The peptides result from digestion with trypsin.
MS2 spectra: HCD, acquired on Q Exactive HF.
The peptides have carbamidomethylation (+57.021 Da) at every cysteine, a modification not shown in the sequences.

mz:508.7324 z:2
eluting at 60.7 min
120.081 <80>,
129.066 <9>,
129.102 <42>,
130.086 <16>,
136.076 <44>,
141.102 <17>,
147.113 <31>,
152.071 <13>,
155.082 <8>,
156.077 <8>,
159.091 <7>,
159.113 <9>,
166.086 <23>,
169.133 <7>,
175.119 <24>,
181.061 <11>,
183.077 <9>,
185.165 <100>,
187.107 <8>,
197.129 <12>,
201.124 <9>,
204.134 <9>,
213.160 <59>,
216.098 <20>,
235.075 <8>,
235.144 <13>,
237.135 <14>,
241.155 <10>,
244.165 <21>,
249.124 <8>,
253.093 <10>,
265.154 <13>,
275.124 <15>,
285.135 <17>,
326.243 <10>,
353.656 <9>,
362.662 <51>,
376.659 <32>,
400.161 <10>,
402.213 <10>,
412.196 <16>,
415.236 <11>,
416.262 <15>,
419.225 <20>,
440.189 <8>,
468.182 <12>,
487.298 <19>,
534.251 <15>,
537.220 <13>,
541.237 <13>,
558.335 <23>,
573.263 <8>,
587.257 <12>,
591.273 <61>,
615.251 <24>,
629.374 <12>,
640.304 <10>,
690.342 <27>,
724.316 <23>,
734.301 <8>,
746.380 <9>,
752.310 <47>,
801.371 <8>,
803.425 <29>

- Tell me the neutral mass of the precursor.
  1015.450 Da [(m/z − 1.00728) × 2].

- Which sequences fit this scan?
  SQDHFHVF, 0.98

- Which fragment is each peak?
  120.081 -> imm. F, 752.310 -> b6, 376.659 -> b6^2+, 615.251 -> b5, 166.086 -> y1, 724.316 -> a6, 216.098 -> b2, 265.154 -> y2, 537.220 -> internal DHFH, 468.182 -> b4, 587.257 -> a5, 400.161 -> internal DHF, 402.213 -> y3, 801.371 -> y6, 440.189 -> a4, 734.301 -> b6-H2O

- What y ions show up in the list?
  y1, y2, y3 and y6.

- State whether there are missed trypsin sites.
  Missed sites: 0.

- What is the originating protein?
  Cytotoxic granule associated RNA binding protein TIA1 (TIA1, P31483), residues 102 to 109.